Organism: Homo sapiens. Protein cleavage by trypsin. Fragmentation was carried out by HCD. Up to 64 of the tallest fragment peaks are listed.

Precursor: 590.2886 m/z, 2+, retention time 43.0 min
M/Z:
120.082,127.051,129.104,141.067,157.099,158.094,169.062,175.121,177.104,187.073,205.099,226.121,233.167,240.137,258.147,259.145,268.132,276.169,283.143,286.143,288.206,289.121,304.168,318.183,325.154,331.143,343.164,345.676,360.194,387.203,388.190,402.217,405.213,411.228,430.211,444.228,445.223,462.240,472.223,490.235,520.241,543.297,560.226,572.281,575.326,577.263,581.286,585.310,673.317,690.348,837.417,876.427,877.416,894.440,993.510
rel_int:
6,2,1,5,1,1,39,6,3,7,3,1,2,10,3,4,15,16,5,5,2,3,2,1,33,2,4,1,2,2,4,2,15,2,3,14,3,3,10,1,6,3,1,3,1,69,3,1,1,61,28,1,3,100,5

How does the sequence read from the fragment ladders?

A precursor at m/z 590.2886 with charge 2+ means a neutral mass of 1178.563 Da.

From the C-terminus, the y series, with water plus one proton (19.018) as its origin:
y1 175.121: +156.103 = R
y2 276.169: +101.048 = T
y3 405.213: +129.044 = E
y4 520.241: +115.028 = D
y5 577.263: +57.022 = G
y6 690.348: +113.085 = L/I
y7 837.417: +147.069 = F
y8 894.440: +57.023 = G
y9 993.510: +99.070 = V
From the end of the y ladder to the whole peptide (MH+): 186.06 = a gap that could be W, or A + D, or E + G

b ladder from the N-terminus, baseline proton = 1.007:
b ion 187.073: +186.066 = a gap that could be W, or A + D, or E + G
b ion 286.143: +99.070 = V
b ion 343.164: +57.021 = G
b ion 490.235: +147.071 = F

Combined: <gap 186.066>VGFLGDETR. These steps give only the mass of each gap. Mass does not tell L from I, so L stands for either.

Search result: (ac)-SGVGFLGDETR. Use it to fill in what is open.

186.066 = (ac)-SG (calculated 186.064)
Total: 1178.557 Da calculated, 1178.563 Da from the precursor.

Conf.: 99%
Interpreted peaks: imm(F) at 120.08; int GV-28 at 129.10; int GV at 157.10; y(1)-17 at 158.09; b(2)-18 at 169.06; y(1) at 175.12; int GF-28 at 177.10; b(2) at 187.07; int GF at 205.10; a(3) at 258.15; y(2)-17 at 259.15; b(3)-18 at 268.13; y(2) at 276.17; b(3) at 286.14; int VGF at 304.17; int GFL at 318.18; b(4)-18 at 325.15; b(4) at 343.16; y(6)^2 at 345.68; y(3)-18 at 387.20; y(3)-17 at 388.19; y(3) at 405.21; a(5) at 462.24; b(5)-18 at 472.22; b(5) at 490.24; y(4) at 520.24; y(5) at 577.26; precursor-18^2 at 581.29; b(6)-18 at 585.31; y(6)-17 at 673.32; y(6) at 690.35; y(7) at 837.42; y(8)-18 at 876.43; y(8)-17 at 877.42; y(8) at 894.44; y(9) at 993.51